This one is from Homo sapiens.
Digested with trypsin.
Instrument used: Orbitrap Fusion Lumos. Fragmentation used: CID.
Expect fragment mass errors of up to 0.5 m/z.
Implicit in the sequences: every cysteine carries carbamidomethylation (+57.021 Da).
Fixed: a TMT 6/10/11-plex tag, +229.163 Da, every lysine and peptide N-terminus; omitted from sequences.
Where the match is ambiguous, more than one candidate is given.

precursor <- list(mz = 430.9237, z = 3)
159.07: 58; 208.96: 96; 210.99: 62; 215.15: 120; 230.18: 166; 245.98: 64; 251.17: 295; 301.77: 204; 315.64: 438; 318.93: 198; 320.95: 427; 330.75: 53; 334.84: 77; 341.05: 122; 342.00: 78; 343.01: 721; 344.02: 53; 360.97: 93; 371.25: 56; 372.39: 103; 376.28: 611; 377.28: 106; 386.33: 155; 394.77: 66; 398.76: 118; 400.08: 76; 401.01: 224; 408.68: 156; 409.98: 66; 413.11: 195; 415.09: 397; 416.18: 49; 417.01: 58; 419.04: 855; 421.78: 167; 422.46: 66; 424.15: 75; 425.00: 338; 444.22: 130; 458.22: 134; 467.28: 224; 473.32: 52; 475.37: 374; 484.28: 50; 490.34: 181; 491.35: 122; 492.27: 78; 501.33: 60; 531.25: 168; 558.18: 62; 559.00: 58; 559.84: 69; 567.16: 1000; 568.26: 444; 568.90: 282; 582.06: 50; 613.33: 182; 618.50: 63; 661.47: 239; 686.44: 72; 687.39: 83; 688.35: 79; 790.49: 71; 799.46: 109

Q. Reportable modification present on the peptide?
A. Nope.

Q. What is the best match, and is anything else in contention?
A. RDSVNNK
Match confidence: high

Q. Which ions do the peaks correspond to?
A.
376.28,y1
425.00,precursor-H2O^3
251.17,b2^2
490.34,y2
386.33,b1
458.22,b6^2
377.28,y1 iso1
687.39,b4
790.49,y5
501.33,b2
484.28,b2-NH3